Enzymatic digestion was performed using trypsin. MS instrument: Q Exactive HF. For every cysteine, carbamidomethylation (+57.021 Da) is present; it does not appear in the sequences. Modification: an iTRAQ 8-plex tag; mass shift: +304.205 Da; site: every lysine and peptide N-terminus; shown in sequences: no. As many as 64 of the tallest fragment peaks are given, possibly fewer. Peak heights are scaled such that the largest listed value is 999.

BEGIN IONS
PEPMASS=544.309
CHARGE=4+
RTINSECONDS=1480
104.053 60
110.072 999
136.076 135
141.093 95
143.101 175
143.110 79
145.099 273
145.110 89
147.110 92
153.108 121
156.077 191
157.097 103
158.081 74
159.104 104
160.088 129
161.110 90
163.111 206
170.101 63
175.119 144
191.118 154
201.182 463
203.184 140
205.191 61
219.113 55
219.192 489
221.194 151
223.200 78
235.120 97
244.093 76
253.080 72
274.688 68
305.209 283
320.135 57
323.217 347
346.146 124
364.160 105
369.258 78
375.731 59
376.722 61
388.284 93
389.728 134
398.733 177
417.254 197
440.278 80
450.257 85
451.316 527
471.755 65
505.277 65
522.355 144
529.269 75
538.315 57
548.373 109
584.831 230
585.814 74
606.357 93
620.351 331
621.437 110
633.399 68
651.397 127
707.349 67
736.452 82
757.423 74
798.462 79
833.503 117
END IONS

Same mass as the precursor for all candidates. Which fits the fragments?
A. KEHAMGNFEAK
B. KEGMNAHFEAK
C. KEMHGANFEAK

Answer: B

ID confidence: 99%
Annotated peaks: 104.053 [Imm-M]; 110.072 [Imm-H]; 305.209 [cleaved tag]; 369.258 [b1++]; 451.316 [y1]; 522.355 [y2]; 584.831 [b5++]; 620.351 [b6++]; 651.397 [y3]; 798.462 [y4]